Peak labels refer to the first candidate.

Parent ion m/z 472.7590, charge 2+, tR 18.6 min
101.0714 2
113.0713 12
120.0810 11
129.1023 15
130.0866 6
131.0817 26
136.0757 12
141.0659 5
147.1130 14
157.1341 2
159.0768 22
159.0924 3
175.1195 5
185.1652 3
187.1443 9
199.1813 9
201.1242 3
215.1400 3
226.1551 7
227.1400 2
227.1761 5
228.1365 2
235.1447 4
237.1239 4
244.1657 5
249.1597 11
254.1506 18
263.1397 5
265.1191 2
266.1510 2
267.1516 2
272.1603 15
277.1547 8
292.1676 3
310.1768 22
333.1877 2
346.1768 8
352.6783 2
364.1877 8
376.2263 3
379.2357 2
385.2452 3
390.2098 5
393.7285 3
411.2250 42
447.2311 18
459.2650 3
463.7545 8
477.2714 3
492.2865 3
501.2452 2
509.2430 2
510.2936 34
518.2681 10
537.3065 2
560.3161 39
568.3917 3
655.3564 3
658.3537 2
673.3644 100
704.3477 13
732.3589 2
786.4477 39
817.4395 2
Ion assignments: 147.11 y1 +K; 310.18 y2 +Y; 411.23 y3 +T; 510.29 y4 +V; 786.45 y6 +IY; 393.73 y6²⁺; 159.08 b2 +GT; 272.16 b3 +I; 129.10 y1-H2O; 130.09 y1-NH3; 292.17 y2-H2O; 492.29 y4-H2O; 141.07 b2-H2O; 254.15 b3-H2O; 131.08 a2; 244.17 a3; 463.75 p-H2O²⁺; 187.14 internal TI-CO; 201.12 internal VT; 215.14 internal TI; 235.14 internal YV-CO; 237.12 internal TY-CO; 249.16 internal IY-CO; 263.14 internal YV; 265.12 internal TY; 277.15 internal IY; 346.18 internal YVT-H2O; 364.19 internal YVT; 376.23 internal IYV; 477.27 internal TIYV; 136.08 imm(Y)
Top hit: GTIYVTYK
Confidence: 99%
Modified residues: none
Elemental formula: C45H69N9O13
Monoisotopic mass: 943.5015 Da
Error: +2.1 ppm
Backbone bonds with an ion: 6 of 7
Protein match: RNA-binding region RNP-1 (RNA recognition motif):Adenylate cyclase (MMP1064, Q6LYC7)
Location: 67-74
Neutral mass: 943.503 Da
Order taken from the database: G1-T2
Likely co-fragmented peptide: SAILINTGR/2 at m/z 472.78, with 175.12 y1; 333.19 y3; 385.25 b4; 447.23 y4; 560.32 y5

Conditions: Species in the dataset: Nitratidesulfovibrio vulgaris str. Hildenborough and Methanococcus maripaludis S2. Recorded for this sample: treatment: monoculture; material: whole cells; medium: CCMA medium, anaerobic, 37 °C; time: stationary phase. The peptides come from proteins digested with trypsin. Spectra were recorded on Orbitrap Exploris 480 using HCD fragmentation.